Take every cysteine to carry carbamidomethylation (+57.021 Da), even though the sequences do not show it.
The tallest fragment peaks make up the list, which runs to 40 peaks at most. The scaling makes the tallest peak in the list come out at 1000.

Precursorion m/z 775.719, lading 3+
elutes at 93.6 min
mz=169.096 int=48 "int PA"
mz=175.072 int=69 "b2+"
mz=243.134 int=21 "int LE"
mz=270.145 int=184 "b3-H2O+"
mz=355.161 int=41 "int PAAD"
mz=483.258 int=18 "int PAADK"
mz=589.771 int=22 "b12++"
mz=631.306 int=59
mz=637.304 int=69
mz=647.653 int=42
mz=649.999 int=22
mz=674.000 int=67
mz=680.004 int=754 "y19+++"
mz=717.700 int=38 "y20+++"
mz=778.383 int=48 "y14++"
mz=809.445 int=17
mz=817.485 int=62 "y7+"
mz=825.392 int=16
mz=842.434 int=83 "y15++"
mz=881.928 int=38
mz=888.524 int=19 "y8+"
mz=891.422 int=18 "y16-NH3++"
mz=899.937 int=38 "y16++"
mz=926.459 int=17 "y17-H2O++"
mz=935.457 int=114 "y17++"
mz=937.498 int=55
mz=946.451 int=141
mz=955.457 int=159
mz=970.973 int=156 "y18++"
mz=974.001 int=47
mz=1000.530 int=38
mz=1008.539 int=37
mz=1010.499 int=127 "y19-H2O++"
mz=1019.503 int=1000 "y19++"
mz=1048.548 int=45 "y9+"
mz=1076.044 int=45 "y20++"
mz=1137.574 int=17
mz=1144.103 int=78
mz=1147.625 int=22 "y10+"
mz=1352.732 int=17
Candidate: SSIPAADKAEAVVCAPALFLEK + a calcium ion in place of two protons (+37.947 Da) (site open), probability 0.90
Taxon: Bacillus subtilis

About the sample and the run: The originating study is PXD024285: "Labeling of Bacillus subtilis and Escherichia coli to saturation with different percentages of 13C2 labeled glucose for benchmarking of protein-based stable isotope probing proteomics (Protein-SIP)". Species in the dataset: Escherichia coli and Bacillus subtilis subsp. subtilis 6051-HGW. Conditions of this sample: strain: ATCC 6051; material: cells; medium: Bacillus minimal medium with glucose; treatment: glucose-2-13C labeling; dose: 0% 13C2 glucose (natural abundance). Cleaved with trypsin. Mass spectrometer Q Exactive Plus, fragmentation HCD.